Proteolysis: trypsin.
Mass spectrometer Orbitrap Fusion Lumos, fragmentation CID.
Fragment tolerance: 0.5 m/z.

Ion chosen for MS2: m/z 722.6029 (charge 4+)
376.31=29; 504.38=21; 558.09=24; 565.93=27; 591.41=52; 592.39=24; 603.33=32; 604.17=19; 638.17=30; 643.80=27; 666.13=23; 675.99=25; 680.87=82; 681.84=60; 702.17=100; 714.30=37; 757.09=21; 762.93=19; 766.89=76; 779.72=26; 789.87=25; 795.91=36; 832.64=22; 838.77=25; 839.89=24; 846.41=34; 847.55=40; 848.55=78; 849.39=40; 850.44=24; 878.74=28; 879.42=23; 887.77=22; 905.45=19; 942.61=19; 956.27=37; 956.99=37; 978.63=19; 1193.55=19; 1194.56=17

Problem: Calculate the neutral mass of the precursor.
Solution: Subtract 1.00728 from the m/z and multiply the result by 4: 2886.382 Da.

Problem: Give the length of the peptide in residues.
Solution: Number of residues: 21.

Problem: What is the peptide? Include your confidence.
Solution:
1. [TMT6plex]-GNSDQDSFLHENSLHQEESQK[TMT6plex] (almost certain, 99%)

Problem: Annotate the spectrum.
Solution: [(376.31, "y1"), (504.38, "y2"), (558.09, "y7 2+"), (565.93, "y12 3+"), (591.41, "y3"), (592.39, "y3 M+1"), (603.33, "b4"), (666.13, "b10 2+"), (779.72, "y11 2+"), (846.41, "b6"), (887.77, "b14 2+"), (905.45, "a7"), (956.27, "b15 2+"), (1193.55, "b9"), (1194.56, "b9 M+1")]